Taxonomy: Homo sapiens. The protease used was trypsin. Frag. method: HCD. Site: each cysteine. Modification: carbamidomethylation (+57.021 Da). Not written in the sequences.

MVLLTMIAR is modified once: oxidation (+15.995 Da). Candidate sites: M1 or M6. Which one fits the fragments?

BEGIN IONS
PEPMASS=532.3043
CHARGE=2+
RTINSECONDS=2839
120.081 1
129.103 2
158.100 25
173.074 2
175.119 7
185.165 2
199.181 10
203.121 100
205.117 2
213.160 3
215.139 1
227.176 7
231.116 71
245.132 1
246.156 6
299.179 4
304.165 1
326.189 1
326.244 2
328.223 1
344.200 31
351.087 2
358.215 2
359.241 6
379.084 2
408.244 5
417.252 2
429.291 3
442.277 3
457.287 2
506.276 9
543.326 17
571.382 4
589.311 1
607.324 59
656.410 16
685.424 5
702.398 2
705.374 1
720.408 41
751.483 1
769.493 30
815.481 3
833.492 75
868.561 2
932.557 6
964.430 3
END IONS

Assigned site M6: MVLLTM(+15.99)IAR. A modification at M6 accounts for b2 at 231.116, y5 at 607.324 and y7 at 833.492, whereas one at M1 does not.

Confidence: high, 99%
Fragment matches: 175.12 -> y1, 185.17 -> int VL-CO, 199.18 -> int LL-CO, 203.12 -> a2, 213.16 -> int VL, 215.14 -> int LT, 227.18 -> int LL, 231.12 -> b2, 246.16 -> y2, 304.17 -> y5²⁺, 326.19 -> b3-H2O, 326.24 -> int VLL, 328.22 -> int LLT, 344.20 -> b3, 359.24 -> y3, 408.24 -> y7-H2O²⁺, 417.25 -> y7²⁺, 429.29 -> a4, 442.28 -> y4-CH4SO, 457.29 -> b4, 506.28 -> y4, 543.33 -> y5-CH4SO, 589.31 -> y5-H2O, 607.32 -> y5, 656.41 -> y6-CH4SO, 702.40 -> y6-H2O, 705.37 -> b6, 720.41 -> y6, 769.49 -> y7-CH4SO, 815.48 -> y7-H2O, 833.49 -> y7, 868.56 -> y8-CH4SO, 932.56 -> y8